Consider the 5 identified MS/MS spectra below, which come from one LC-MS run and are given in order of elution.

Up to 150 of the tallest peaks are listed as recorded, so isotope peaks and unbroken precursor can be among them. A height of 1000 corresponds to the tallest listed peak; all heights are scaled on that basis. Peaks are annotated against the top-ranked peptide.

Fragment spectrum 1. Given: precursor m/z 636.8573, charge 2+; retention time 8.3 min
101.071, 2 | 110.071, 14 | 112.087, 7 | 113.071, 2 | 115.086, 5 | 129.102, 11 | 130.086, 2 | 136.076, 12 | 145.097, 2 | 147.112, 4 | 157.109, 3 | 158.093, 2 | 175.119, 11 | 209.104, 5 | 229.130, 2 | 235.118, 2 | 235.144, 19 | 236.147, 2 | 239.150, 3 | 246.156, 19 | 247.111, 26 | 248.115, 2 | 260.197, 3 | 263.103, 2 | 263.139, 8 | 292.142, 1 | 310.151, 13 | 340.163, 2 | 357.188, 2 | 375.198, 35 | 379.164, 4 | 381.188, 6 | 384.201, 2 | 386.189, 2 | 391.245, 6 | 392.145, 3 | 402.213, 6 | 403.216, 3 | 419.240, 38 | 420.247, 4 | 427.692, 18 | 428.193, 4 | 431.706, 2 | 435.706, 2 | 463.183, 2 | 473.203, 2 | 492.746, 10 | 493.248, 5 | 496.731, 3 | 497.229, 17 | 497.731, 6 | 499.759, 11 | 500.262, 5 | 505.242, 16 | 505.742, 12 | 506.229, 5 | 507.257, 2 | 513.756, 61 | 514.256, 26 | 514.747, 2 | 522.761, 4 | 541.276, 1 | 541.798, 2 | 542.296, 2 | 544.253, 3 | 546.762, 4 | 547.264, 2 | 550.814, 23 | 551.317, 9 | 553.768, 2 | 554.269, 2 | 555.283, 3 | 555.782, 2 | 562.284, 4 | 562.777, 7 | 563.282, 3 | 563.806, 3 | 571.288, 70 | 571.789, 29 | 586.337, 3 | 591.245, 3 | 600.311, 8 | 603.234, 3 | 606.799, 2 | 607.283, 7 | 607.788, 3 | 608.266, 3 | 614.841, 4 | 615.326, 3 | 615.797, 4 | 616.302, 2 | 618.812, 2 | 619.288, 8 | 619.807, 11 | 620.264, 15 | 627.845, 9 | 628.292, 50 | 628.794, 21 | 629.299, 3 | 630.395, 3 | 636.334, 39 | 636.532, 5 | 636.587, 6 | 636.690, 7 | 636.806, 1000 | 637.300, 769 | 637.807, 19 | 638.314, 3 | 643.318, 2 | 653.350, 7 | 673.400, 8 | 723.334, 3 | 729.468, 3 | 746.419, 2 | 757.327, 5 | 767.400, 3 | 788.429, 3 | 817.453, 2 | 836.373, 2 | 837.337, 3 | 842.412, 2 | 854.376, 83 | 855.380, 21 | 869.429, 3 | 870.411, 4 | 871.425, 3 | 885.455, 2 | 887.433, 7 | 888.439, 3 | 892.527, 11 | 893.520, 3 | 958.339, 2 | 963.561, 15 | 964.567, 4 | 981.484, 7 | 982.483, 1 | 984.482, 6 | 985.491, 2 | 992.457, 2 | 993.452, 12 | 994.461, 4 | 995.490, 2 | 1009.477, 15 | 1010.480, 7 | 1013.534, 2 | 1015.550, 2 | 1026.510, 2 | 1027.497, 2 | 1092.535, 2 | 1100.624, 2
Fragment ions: y1 +K 147.11 | y2 +L 260.20 | y5 +NKQ 630.40 | y6 +V 729.47 | y7 +Y 892.53 | y8 +A 963.56 | y9 +H 1100.62 | y9^2+ 550.81 | y10^2+ +A 586.34 | b3 +TAH 310.15 | b4 +A 381.19 | b5 +Y 544.25 | b6 +V 643.32 | b8 +NK 885.46 | b9^2+ +Q 507.26 | b10^2+ +L 563.81 | y1-H2O 129.10 | y1-NH3 130.09 | b3-H2O 292.14 | b10-NH3^2+ 555.28 | a2 145.10 | a6 615.33 | parent-H2O^2+ 627.85 | imm(Q) 101.07 | imm(H) 110.07 | imm(Y) 136.08 | y9^2+ iso1 551.32 | b10-NH3^2+ iso1 555.78 | y8 iso1 964.57
Peptide call: TAHAYVNKQLK (0.99)
PTMs: none; Monoisotopic mass: 1271.6986 Da; Share of listed intensity explained: 6%; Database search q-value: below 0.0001; Organism: Akkermansia muciniphila

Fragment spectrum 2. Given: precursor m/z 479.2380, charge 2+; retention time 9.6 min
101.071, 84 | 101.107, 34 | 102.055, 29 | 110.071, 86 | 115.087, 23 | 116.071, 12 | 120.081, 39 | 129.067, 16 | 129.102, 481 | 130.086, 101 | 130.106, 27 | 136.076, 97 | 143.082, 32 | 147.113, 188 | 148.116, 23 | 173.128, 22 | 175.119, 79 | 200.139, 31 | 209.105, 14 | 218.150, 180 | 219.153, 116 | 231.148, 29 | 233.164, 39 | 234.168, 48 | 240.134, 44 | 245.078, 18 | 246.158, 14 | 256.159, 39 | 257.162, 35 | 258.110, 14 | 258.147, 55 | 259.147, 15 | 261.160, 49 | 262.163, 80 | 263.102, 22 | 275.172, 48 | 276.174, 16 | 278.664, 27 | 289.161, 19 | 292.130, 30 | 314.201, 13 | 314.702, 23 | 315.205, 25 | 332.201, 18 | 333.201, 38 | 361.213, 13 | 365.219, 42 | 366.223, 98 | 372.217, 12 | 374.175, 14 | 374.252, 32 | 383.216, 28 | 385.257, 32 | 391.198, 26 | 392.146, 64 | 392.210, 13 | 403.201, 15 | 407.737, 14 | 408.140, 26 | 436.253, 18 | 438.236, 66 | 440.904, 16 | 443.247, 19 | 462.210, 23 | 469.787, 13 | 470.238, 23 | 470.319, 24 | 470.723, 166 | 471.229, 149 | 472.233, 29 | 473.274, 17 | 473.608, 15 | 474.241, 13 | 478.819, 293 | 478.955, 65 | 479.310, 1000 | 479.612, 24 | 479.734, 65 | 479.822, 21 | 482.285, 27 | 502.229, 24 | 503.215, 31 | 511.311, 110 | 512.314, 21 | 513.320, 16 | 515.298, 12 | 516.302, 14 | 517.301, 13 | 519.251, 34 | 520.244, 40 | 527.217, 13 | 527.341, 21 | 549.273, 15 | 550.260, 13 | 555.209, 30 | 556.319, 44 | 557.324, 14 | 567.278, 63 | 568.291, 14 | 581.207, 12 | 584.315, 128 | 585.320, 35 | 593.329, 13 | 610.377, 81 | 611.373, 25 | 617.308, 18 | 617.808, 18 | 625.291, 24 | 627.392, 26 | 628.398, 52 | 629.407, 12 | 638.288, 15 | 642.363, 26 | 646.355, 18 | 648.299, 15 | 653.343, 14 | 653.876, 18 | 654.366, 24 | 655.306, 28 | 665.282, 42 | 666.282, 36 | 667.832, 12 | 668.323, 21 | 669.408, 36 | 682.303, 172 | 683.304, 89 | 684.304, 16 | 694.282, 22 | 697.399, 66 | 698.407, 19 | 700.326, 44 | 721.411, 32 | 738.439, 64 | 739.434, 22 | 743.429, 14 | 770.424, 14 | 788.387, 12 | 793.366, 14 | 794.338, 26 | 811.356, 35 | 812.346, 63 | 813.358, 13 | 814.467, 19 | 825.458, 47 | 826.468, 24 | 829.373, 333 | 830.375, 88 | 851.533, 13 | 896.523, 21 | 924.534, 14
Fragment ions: y1 +K 147.11 | y2 +Q 275.17 | y3 +Y 438.24 | y4 +E 567.28 | y5 +D 682.30 | y6 +F 829.37 | b3 +KFD 391.20 | b4 +E 520.24 | b6 +YQ 811.36 | y1-H2O 129.10 | y1-NH3 130.09 | y2-H2O 257.16 | y2-NH3 258.15 | y4-H2O 549.27 | y6-NH3 812.35 | b2-NH3 259.15 | b3-NH3 374.18 | b4-H2O 502.23 | b4-NH3 503.22 | b6-NH3 794.34 | a1 101.11 | parent-NH3^2+ 470.72 | FDE internal 392.15 | DEY internal 408.14 | FDEY internal 555.21 | imm(Q) 101.07 | imm(E) 102.06 | imm(F) 120.08 | imm(Y) 136.08 | y1-H2O iso1 130.11 | y1 iso1 148.12 | y2 iso1 276.17 | parent-NH3^2+ iso1 471.23 | y5 iso1 683.30 | y5 iso2 684.30 | y6 iso1 830.38
Peptide call: KFDEYQK (0.99)
PTMs: none; Monoisotopic mass: 956.4603 Da; Share of listed intensity explained: 37%; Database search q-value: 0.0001; Organism: Akkermansia muciniphila

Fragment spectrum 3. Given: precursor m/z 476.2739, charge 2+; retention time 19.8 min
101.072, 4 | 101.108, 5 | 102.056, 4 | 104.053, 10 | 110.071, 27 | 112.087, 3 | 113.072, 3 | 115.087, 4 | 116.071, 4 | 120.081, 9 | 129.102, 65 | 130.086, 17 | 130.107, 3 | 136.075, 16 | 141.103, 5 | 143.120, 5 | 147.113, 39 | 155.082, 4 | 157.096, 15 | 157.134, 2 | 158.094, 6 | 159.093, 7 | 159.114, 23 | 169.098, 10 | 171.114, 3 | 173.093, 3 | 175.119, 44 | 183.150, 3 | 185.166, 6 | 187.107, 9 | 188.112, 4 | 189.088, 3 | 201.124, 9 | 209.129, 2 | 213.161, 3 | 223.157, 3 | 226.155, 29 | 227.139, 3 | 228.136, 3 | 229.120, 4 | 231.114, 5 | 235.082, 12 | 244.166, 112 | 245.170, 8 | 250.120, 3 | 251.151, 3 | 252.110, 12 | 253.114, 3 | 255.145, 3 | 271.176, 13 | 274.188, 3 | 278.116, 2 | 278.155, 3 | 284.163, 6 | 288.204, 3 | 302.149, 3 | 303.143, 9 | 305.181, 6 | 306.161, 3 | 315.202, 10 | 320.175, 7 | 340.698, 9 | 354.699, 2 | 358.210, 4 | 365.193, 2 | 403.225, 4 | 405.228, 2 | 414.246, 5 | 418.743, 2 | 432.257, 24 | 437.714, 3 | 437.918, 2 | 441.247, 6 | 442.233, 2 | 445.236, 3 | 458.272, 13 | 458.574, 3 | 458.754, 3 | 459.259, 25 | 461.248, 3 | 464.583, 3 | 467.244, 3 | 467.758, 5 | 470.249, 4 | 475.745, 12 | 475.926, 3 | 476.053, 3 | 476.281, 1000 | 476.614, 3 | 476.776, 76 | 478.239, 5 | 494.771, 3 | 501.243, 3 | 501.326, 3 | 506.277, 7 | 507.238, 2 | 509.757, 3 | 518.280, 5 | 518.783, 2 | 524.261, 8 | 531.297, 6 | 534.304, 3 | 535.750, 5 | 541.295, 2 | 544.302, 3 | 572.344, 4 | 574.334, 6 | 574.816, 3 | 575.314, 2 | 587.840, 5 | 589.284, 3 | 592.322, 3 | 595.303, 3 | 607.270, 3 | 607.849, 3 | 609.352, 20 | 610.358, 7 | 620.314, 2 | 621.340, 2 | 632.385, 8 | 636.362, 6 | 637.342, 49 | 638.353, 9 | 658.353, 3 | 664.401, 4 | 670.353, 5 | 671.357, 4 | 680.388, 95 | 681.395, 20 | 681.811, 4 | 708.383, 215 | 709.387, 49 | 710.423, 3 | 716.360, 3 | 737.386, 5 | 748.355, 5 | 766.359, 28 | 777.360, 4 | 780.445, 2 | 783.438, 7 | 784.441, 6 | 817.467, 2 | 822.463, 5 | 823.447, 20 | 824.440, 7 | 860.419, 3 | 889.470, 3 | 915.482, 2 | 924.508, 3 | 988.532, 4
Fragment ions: y1 +K 147.11 | y2 +P 244.17 | y3 +A 315.20 | y6 +FGL 632.39 | b2 +YR 320.18 | b3 +F 467.24 | b4 +G 524.26 | b5 +L 637.34 | b6 +A 708.38 | b6^2+ 354.70 | b7^2+ +P 403.23 | y1-H2O 129.10 | y1-NH3 130.09 | y2-H2O 226.16 | y2-NH3 227.14 | b2-NH3 303.14 | b4-NH3 507.24 | b5-NH3 620.31 | a5 609.35 | a6 680.39 | parent-NH3^2+ 467.76 | imm(K) 101.11 | imm(R-NH3) 112.09 | imm(F) 120.08 | imm(Y) 136.08 | y1-H2O iso1 130.11 | y2 iso1 245.17 | a5 iso1 610.36 | a6 iso1 681.40 | b6 iso1 709.39
Peptide call: YRFGLAPK (0.99)
PTMs: none; Monoisotopic mass: 950.5338 Da; Share of listed intensity explained: 32%; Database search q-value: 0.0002; Organism: Akkermansia muciniphila

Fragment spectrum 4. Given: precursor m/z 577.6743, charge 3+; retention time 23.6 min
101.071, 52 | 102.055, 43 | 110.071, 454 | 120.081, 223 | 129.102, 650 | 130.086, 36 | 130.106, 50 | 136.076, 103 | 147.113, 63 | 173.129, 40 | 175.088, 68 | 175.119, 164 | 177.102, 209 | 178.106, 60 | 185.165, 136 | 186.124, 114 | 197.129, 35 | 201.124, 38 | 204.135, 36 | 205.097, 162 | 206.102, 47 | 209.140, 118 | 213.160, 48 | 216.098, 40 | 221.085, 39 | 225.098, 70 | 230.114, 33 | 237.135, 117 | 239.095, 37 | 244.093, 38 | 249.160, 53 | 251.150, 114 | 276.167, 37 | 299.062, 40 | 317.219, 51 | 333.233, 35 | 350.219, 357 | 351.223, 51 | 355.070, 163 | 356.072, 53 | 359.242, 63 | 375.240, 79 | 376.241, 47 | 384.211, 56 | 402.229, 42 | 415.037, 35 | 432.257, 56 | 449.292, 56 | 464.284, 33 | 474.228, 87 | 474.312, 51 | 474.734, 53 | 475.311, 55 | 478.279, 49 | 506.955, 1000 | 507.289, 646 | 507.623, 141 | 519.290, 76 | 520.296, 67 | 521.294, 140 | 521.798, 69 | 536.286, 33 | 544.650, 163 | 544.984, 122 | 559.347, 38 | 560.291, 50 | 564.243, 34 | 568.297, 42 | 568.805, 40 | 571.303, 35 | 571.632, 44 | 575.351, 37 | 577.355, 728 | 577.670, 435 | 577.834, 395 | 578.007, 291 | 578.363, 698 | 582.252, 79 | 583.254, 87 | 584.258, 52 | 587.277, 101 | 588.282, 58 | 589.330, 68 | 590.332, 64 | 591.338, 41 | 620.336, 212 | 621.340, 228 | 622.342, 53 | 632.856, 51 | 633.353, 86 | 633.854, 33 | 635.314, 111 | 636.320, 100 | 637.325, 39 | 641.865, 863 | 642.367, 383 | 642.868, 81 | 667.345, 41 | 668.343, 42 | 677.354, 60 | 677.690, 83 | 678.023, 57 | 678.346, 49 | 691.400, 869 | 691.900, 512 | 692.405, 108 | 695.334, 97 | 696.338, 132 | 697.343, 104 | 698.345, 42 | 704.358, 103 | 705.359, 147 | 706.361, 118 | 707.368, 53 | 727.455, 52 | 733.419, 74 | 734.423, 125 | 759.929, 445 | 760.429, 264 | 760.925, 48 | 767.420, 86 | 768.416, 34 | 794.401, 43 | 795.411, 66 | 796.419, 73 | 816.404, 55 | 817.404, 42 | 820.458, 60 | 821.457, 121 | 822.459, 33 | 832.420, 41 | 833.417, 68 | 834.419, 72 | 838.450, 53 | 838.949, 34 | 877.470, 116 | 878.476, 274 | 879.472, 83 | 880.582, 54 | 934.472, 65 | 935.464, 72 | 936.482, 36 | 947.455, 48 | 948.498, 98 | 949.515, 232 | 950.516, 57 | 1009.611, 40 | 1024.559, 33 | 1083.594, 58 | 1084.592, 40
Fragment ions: y1 +R 175.12 | y3 +IA 359.24 | y10^2+ 521.29 | y12^2+ +QL 641.87 | y13^2+ +V 691.40 | y14^2+ +H 759.93 | y14^3+ 506.96 | y15^3+ +L 544.65 | b2 +VL 213.16 | b3 +H 350.22 | b4 +V 449.29 | y7-NH3 767.42 | y7-NH3^2+ 384.21 | y8-NH3 838.45 | y10-NH3 1024.56 | y12-H2O^2+ 632.86 | y12-NH3^2+ 633.35 | b14-H2O^2+ 734.42 | a2 185.17 | parent^3+ 577.67 | LHVQ internal 478.28 | imm(Q) 101.07 | imm(H) 110.07 | b3 iso1 351.22 | y14^3+ iso1 507.29 | y14^3+ iso2 507.62 | y10^2+ iso1 521.80 | y15^3+ iso1 544.98 | parent^3+ iso1 578.01 | y12-NH3^2+ iso1 633.85 | y12^2+ iso1 642.37 | y12^2+ iso2 642.87 | y13^2+ iso1 691.90 | y13^2+ iso2 692.41 | y14^2+ iso1 760.43 | y14^2+ iso2 760.93 | y7-NH3 iso1 768.42
Peptide call: VLHVQLSVAPGRDIAR (0.90)
PTMs: none; Monoisotopic mass: 1729.9951 Da; Share of listed intensity explained: 45%; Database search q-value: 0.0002; Organism: Akkermansia muciniphila
Probable second peptide in the scan: SLHEDIVTQDDVSIR (3+, m/z 576.29): b2 201.12 | b5 582.25 | y5 589.33 | b6 695.33 | y6 704.36 | b7 794.40 | y7 832.42

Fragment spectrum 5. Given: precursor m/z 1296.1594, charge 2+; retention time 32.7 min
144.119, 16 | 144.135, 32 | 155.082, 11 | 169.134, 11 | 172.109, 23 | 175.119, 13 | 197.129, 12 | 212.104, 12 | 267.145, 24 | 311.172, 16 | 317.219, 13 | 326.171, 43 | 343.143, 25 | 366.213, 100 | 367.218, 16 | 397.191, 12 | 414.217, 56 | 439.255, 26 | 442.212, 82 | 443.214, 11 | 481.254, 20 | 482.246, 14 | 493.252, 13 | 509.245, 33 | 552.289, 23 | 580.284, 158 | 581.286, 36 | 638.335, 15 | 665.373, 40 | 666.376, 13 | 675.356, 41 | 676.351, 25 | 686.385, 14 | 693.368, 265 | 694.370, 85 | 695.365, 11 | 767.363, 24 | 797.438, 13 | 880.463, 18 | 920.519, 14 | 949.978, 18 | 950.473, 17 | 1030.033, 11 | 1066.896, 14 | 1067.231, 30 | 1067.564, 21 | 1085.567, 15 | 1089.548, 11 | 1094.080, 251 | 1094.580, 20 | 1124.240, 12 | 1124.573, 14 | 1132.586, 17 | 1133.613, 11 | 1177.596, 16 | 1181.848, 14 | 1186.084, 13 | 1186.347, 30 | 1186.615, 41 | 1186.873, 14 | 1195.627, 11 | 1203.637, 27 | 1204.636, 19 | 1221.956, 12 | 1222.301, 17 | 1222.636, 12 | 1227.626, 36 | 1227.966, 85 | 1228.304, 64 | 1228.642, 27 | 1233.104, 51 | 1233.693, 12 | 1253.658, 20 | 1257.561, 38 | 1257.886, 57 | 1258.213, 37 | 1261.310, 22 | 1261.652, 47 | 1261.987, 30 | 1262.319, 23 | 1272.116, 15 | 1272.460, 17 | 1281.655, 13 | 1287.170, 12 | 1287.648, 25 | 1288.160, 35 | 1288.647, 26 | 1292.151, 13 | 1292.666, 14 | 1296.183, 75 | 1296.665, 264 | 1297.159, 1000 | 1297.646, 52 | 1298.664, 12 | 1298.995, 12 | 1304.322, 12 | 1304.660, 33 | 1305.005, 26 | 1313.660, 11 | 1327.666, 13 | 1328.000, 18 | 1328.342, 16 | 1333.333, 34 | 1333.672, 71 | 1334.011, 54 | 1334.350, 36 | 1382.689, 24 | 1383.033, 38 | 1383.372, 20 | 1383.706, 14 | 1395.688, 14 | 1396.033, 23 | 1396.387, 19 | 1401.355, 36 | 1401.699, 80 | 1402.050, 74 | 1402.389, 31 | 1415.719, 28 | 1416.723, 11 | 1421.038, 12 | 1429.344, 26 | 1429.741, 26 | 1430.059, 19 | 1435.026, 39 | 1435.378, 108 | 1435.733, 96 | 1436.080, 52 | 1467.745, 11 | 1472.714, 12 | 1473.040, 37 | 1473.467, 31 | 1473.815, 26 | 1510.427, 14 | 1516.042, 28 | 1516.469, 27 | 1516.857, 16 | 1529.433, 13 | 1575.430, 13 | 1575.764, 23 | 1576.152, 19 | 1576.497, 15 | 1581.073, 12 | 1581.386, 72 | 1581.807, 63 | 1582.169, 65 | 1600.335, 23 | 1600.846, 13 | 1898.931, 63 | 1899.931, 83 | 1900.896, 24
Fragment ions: y3 +LGK 317.22 | y8 920.52 | y11 +APD 1203.64 | y13 +PD 1415.72 | y18 1898.93 | y18^2+ 949.98 | b5 509.25 | b6 +A 580.28 | b7 +I 693.37 | b11 1089.55 | y11-NH3 1186.62 | b7-H2O 675.36 | b23-NH3^2+ 1186.08 | a5 481.25 | a6 552.29 | a7 665.37 | parent-NH3^2+ 1287.65 | b6 iso1 581.29 | a7 iso1 666.38 | b7 iso1 694.37 | y18^2+ iso1 950.47 | y11 iso1 1204.64 | parent-NH3^2+ iso1 1288.16 | y13 iso1 1416.72 | y18 iso1 1899.93
Peptide call: TVNGHAIPPAMSPDAPDYVQNVLGK (0.90)
PTMs: none; Monoisotopic mass: 2590.2850 Da; Share of listed intensity explained: 19%; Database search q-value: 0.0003; Organism: Akkermansia muciniphila

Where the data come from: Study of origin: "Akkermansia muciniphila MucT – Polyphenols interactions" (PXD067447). Sample source (organism): Akkermansia muciniphila ATCC BAA-835. Experimental condition: strain: MucT (ATCC BAA-835); material: cells; medium: basal medium; treatment: vehicle control; time: 12 h. The sample was digested using trypsin. Tandem mass spectra were obtained on Orbitrap Exploris 480 by means of HCD fragmentation.